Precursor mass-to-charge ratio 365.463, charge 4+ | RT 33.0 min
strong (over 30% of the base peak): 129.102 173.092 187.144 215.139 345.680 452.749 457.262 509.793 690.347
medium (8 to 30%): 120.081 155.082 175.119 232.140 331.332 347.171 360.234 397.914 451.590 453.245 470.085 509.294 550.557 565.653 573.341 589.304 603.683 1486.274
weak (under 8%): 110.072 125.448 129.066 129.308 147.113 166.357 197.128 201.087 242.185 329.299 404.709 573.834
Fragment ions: y1+ = 175.12; y2+ = 232.14; y3+ = 360.23; y5+ = 589.30; y6+ = 690.35; y6++ = 345.68; y8++ = 452.75; y9++ = 509.29; y10++ = 573.34
Top hit: KANKITITNDKGR
Assignment confidence: good, 90%
Share of listed intensity explained: 32%
Backbone bonds with an ion: 8 of 12
Observed mass: 1457.823 Da
Residues whose order the peaks leave open: K1-N3, T6-I7, N9-D10

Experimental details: This one is from Homo sapiens. Acquired with HCD fragmentation.